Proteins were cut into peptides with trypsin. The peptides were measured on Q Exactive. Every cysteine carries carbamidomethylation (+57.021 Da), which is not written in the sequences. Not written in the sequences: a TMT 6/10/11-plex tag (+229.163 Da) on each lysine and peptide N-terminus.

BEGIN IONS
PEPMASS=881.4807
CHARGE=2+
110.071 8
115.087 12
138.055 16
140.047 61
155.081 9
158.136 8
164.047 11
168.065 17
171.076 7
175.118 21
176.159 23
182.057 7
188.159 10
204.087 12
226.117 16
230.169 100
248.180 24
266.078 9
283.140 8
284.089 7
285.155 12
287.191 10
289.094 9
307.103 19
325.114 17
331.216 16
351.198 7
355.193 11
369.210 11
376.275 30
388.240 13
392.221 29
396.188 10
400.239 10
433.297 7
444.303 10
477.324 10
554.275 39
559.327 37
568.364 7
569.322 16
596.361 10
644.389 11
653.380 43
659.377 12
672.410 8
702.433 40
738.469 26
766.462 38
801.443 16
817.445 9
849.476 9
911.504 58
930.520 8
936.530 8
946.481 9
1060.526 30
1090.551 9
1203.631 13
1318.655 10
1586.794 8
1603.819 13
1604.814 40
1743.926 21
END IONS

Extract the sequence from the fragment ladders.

Neutral mass 1760.947 Da (precursor m/z 881.4807, 2+).

Starting from water plus a proton (19.018), the y series reads from the C-terminus:
y1 376.275: +357.257 = K(+229.16)
y2 477.324: +101.049 = T
y4 702.433: +225.109 = a gap that could be P + Q
y6 930.520: +228.087 = a gap that could be M + P, or N + N
y7 1090.551: +160.031 = C(+57.02)
y8 1203.631: +113.080 = L/I
y9 1318.655: +115.024 = D
Whole peptide (MH+) minus the last y ion: 443.30 = a gap that could be L/I + T, after taking off the terminal +229.16

b series | from N-terminus | start H+ (1.007):
b1 331.216: +330.209 = T with the terminal +229.16
b2 444.303: +113.087 = L/I
b3 559.327: +115.024 = D
b4 672.410: +113.083 = L/I
b6 946.481: +274.071 = a gap that could be C(+57.02) + N
b7 1060.526: +114.045 = N

From b 946.481, y 930.520 and the neutral mass: 114.04 = N

These steps get as far as TLDLCNN<gap 225.109>TK, leaving the gaps open. L = Leu or Ile.

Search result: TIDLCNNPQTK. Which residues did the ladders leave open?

- PQ: calculated 225.111, observed 225.109
The whole peptide comes to 1760.950 Da, against 1760.947 measured.

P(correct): 0.99
What each peak is: intact tag 230.17 | b1 331.22 | y1 376.28 | b2 444.30 | y2 477.32 | b3 559.33 | b4 672.41 | y4 702.43 | y6 930.52 | b6 946.48 | b7 1060.53 | y7 1090.55 | y8 1203.63 | y9 1318.66